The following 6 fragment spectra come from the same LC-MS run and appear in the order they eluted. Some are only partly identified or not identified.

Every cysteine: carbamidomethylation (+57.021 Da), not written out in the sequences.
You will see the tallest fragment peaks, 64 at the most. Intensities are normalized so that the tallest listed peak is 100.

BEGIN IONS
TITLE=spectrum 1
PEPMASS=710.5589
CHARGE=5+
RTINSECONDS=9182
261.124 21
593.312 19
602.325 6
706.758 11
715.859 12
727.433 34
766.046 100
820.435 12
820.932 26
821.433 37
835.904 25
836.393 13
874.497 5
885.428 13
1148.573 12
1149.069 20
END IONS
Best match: DILREHIHIDGMPLHVVDTAGLRDTDDHVEK with an M+2 precursor
Reliability: toss-up
Annotation:
593.312,b15^3
706.758,precursor-NH3^5
715.859,b12^2
820.932,b14^2
821.433,b14^2+i
835.904,y15^2
885.428,y16^2

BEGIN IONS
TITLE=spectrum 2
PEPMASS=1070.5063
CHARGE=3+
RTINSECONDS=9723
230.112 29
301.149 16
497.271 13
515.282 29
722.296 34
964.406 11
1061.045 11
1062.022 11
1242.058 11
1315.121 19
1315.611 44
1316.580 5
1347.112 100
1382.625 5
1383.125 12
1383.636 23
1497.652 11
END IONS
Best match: TITQAPIWCSSDLRDGNQSLIEPM(+15.99)DSEK with an M+2 precursor
Reliability: toss-up
Annotation:
230.112,internal-TQ
301.149,internal-TQA
497.271,b5-H2O
515.282,b5
722.296,y6
1242.058,y21^2
1347.112,y23^2
1382.625,y24^2
1383.125,y24^2+i
1383.636,y24^2+2i

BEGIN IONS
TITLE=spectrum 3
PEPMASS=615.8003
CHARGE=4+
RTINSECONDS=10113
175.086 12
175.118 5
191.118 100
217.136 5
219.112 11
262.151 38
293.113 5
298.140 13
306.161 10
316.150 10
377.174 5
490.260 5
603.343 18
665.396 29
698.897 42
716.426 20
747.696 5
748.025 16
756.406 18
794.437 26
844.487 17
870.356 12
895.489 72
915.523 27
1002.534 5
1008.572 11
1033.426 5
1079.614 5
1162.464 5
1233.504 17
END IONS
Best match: AFEERYEYYEALTEYNKIK with an M+1 precursor
Reliability: very likely
Annotation:
191.118,a2
219.112,b2
293.113,internal-YE
665.396,y5
747.696,y17^3
748.025,y17^3+i
794.437,y6
895.489,y7
1008.572,y8
1079.614,y9
1233.504,b9-H2O

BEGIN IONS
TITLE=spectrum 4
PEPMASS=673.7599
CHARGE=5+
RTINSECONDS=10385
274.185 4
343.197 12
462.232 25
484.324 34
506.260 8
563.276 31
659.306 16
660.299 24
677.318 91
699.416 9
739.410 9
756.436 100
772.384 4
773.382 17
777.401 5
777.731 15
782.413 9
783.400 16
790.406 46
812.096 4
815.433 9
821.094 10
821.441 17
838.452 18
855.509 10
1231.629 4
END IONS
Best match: VNKVTEGRPHVVDMIKNDEVSLIINTTEGR with an M+1 precursor
Reliability: toss-up
Annotation:
462.232,y4
563.276,y5
659.306,y6-H2O
660.299,y6-NH3
677.318,y6
772.384,y7-H2O
773.382,y7-NH3
783.400,b21^3
790.406,y7
821.094,b22^3
838.452,b15^2
1231.629,y22-H2O^2

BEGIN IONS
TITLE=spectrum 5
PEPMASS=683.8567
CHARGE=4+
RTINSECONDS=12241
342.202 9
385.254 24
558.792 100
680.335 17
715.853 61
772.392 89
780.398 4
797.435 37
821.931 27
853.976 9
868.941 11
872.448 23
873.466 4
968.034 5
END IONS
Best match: QAAETLGIGFTVLAQDPAERYDLPR with an M+1 precursor
Reliability: very likely
Annotation:
385.254,y3
558.792,y9^2
680.335,y11^2
715.853,y12^2
772.392,y13^2
821.931,y14^2
872.448,y15^2

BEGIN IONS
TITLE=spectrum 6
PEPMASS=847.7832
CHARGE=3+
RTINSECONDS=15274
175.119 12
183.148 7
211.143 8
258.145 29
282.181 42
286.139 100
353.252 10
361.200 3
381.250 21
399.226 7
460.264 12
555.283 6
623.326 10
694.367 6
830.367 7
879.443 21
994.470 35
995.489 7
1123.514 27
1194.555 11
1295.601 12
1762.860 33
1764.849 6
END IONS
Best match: DGLIPLAVPLSAVTAEN(+0.98)GQAYVWR
Reliability: near certain
Annotation:
175.119,y1
183.148,internal-IP-CO
211.143,internal-IP
258.145,a3
282.181,internal-PLA
286.139,b3
361.200,y2
381.250,internal-GLIP
399.226,b4
460.264,y3
623.326,y4
694.367,y5
879.443,y7
994.470,y8
1123.514,y9
1194.555,y10
1295.601,y11
1762.860,y16

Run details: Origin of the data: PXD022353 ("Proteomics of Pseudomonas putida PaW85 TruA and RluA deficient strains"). This one is from Pseudomonas putida KT2440. Sample details: strain: PaW85 (KT2440 isogenic); material: whole cells; genotype: truA deletion; medium: M9 glucose + casamino acids; time: mid-log phase. For digestion, trypsin was used. The instrument used was LTQ Orbitrap XL.